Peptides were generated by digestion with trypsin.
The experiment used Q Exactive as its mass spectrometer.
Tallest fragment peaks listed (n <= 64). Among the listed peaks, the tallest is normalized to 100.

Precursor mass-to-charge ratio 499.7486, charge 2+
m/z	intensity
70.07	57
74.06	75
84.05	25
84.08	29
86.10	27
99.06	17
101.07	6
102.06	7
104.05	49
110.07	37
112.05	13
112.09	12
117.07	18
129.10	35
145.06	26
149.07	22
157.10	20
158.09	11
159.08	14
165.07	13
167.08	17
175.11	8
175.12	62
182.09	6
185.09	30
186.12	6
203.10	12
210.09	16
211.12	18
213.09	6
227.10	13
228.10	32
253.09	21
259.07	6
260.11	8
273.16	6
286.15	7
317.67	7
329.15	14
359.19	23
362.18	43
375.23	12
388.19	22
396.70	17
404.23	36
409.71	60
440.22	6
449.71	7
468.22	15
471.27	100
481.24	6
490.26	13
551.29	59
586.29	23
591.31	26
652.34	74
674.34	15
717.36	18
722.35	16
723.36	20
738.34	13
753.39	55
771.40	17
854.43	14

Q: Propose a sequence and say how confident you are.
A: GSTTTFTQR
Probability correct: 99%

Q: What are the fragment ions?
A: y1+ (175.12) | y3+ (404.23) | y4+ (551.29) | y5+ (652.34) | y6+ (753.39) | y7+ (854.43) | b2+ (145.06) | y1-NH3+ (158.09) | y2-NH3+ (286.15) | y5-H2O++ (317.67) | b3-H2O+ (228.10) | b4-H2O+ (329.15) | a2+ (117.07) | immonium T (74.06) | immonium Q-NH3 (84.05) | immonium Q (101.07) | immonium R-NH3 (112.09)
Likely co-fragmented peptide: M[+15.9949]QMTDTVR, charge 2, m/z 499.23; its peaks: y3+ (375.23) | y4+ (490.26) | y5+ (591.31) | y6+ (722.35)